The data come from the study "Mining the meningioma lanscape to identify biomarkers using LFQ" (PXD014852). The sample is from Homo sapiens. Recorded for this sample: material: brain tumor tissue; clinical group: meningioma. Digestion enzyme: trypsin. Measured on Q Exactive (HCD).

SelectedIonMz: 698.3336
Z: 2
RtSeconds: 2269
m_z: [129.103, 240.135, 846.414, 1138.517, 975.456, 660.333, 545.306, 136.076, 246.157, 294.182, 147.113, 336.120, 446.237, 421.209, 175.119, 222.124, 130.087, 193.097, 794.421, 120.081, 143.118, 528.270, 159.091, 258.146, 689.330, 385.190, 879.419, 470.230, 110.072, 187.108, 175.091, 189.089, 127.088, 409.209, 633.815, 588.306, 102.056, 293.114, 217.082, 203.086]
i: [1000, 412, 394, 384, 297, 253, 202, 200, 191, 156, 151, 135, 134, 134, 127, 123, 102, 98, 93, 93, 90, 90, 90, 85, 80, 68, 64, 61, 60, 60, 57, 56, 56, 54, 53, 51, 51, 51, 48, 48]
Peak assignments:
240.135 b2-H2O
846.414 y7
1138.517 y9
975.456 y8
660.333 y6
545.306 y5
136.076 imm Y
246.157 y2
446.237 y4
421.209 b3
175.119 y1
159.091 imm W
258.146 b2
689.330 parent-H2O++
633.815 y10++
102.056 a1
293.114 internal-YE
Peptide call: EKYEWDVAEAR
How sure: 99%
Monoisotopic mass: 1394.6466 Da; Precursor error: +4.3 ppm; Backbone bonds with an ion: 9 of 10; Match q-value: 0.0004; Protein: Elongation factor 2 (EEF2, P13639); Protein positions: 637-647; Order not fixed by the main ion series: A8-E9